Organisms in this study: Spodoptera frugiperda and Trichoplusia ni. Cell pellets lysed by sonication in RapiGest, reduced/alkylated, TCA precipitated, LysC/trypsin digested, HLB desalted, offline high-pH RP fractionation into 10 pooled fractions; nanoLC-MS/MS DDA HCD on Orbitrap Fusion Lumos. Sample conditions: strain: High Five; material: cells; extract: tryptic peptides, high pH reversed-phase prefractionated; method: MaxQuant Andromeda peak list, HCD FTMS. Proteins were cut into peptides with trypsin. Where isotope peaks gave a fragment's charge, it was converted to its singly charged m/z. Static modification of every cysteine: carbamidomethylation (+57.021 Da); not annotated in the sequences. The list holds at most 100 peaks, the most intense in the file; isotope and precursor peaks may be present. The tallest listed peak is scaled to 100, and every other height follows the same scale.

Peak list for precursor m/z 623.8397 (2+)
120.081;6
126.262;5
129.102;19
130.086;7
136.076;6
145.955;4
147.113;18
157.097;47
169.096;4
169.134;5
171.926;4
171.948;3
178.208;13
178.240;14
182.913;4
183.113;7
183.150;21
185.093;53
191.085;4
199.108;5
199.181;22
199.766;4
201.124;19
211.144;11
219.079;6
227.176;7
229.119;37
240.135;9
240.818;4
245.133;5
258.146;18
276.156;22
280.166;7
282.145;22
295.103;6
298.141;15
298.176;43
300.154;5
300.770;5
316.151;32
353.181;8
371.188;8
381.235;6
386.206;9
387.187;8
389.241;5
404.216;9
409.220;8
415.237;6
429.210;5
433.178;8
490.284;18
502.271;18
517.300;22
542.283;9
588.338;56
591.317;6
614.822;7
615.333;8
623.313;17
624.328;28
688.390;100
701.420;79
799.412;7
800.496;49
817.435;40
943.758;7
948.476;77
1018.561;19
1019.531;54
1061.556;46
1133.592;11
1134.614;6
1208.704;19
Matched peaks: 147.113: y(1) | 276.156: y(2) | 404.216: y(3) | 517.300: y(4) | 588.338: y(5) | 701.420: y(6) | 800.496: y(7) | 1018.561: y(9) | 1133.592: y(10) | 229.119: b(2) | 316.151: b(3) | 129.102: y(1)-18 | 130.086: y(1)-17 | 258.146: y(2)-18 | 386.206: y(3)-18 | 387.187: y(3)-17 | 298.141: b(3)-18 | 201.124: a(2) | 615.333: p-17^2+ | 415.237: internal MVIA | 433.178: internal DSMV
Ranking: {"LDSMVIAIQEK": "confident, 99%"}
Chemical formula: C54H95N13O18S; Theoretical neutral mass: 1245.6639 Da; Error: +0.8 ppm; Share of listed intensity explained: 35%; Cleavages seen: 10 of 10; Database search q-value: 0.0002; From protein: DE-cadherin isoform X1 (LOC113499480, A0A7E5W569); Species: Trichoplusia ni; Measured neutral mass: 1245.665 Da